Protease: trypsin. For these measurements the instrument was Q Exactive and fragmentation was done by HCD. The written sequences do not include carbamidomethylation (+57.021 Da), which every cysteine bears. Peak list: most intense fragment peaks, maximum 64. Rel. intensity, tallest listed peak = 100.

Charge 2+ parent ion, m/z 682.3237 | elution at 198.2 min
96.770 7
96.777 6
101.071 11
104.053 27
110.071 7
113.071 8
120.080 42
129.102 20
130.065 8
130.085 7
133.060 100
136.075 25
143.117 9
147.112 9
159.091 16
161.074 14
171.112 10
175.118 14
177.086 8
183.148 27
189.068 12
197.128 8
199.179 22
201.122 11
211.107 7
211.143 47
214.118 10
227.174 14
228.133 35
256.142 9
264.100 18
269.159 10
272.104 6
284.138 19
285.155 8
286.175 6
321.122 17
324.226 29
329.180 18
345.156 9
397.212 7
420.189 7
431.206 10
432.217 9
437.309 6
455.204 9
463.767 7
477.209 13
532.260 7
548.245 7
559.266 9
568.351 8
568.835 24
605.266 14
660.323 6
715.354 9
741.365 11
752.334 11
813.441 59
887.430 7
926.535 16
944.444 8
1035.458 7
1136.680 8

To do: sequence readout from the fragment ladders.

A precursor at m/z 682.3237 with charge 2+ means a neutral mass of 1362.633 Da.

y series, C-terminal end first, starting from the mass of water plus a proton (19.018):
y1 133.060: +114.042 = N
y2 264.100: +131.040 = M
y3 321.122: +57.022 = G
y4 420.189: +99.067 = V
y5 477.209: +57.020 = G
y6 548.245: +71.036 = A
y7 605.266: +57.021 = G
y8 752.334: +147.068 = F
y10 1035.458: +283.124 = a mass that would fit P + W
From the last y ion up to MH+: 328.18 = a gap (residues unknown)

We read the b series from the N-terminus, starting from a proton (1.007):
b2 228.133: +227.126 = a mass that would fit A + R, or L/I + N, or Q + V
b3 329.180: +101.047 = T
b 887.430: +558.250 = a gap (residues unknown)
b 944.444: +57.014 = G

So far the sequence reads [227.126]T[283.124]FGAGVGMN, with masses in place of the unread parts.

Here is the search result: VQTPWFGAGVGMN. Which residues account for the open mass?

The gap of 227.126 is VQ, calculated 227.127.
The gap of 283.124 is PW, calculated 283.132.
Whole peptide: calculated 1362.639 Da, measured 1362.633.

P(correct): 0.99
Peak identities: 133.060 is y(1) +N | 264.100 is y(2) +M | 321.122 is y(3) +G | 420.189 is y(4) +V | 477.209 is y(5) +G | 548.245 is y(6) +A | 605.266 is y(7) +G | 752.334 is y(8) +F | 1035.458 is y(10) +PW | 228.133 is b(2) +VQ | 329.180 is b(3) +T | 887.430 is b(8) | 944.444 is b(9) +G | 211.107 is b(2)-NH3 | 741.365 is b(6)-H2O | 214.118 is GVG internal | 285.155 is GAGV internal | 345.156 is GVGM internal | 431.206 is PWF internal | 559.266 is PWFGA internal | 101.071 is immonium Q | 104.053 is immonium M | 120.080 is immonium F | 159.091 is immonium W